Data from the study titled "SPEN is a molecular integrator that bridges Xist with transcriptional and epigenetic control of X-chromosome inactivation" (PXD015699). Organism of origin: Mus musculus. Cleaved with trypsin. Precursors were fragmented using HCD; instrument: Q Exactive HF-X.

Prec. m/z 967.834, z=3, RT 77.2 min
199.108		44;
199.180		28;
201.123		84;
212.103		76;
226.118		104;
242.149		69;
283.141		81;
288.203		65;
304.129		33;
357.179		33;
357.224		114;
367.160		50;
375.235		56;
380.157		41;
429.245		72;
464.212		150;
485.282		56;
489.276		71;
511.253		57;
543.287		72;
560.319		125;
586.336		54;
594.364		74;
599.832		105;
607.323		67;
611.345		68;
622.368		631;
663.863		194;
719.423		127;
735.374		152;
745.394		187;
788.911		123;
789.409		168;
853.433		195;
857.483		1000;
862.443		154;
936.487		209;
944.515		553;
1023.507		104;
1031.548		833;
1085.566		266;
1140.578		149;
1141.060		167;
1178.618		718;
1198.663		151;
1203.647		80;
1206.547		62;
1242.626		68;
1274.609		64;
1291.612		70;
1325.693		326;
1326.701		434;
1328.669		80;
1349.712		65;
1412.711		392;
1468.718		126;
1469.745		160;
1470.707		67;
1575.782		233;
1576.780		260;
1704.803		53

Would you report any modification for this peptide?
No, nothing to report.

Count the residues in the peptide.
Residue count: 27.

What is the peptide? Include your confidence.
LSRPPAPPPGDLQYSFFSSPSLANSIR
Assignment confidence: confident, 99%

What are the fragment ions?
{"201.123": "b(2)+", "242.149": "LQ internal", "288.203": "y(2)+", "357.179": "DLQ internal", "357.224": "b(3)+", "367.160": "PPGD internal", "375.235": "y(3)+", "429.245": "y(8)++", "464.212": "PPPGD internal", "489.276": "y(4)+", "511.253": "PGDLQ internal", "543.287": "b(11)++", "560.319": "y(5)+", "599.832": "b(12)++", "622.368": "b(6)+", "663.863": "b(13)++", "719.423": "b(7)+", "745.394": "b(14)++", "788.911": "b(15)++", "789.409": "b(15)++ 13C", "853.433": "b(16)-H2O++", "857.483": "y(8)+", "862.443": "b(16)++", "944.515": "y(9)+", "1031.548": "y(10)+", "1085.566": "b(11)+", "1140.578": "y(21)++", "1178.618": "y(11)+", "1198.663": "b(12)+", "1325.693": "y(12)+", "1326.701": "y(12)+ 13C", "1412.711": "y(13)+", "1575.782": "y(14)+", "1576.780": "y(14)+ 13C"}

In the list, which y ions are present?
y2, y3, y4, y5, y8, y9, y10, y11, y12, y13, y14 and y21.

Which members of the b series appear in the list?
b2, b3, b6, b7, b11, b12, b13, b14, b15 and b16.

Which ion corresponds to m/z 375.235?
Ion: y(3)+. m/z: 375.235. Corresponds to the last 3 residues (SIR), charge 1+.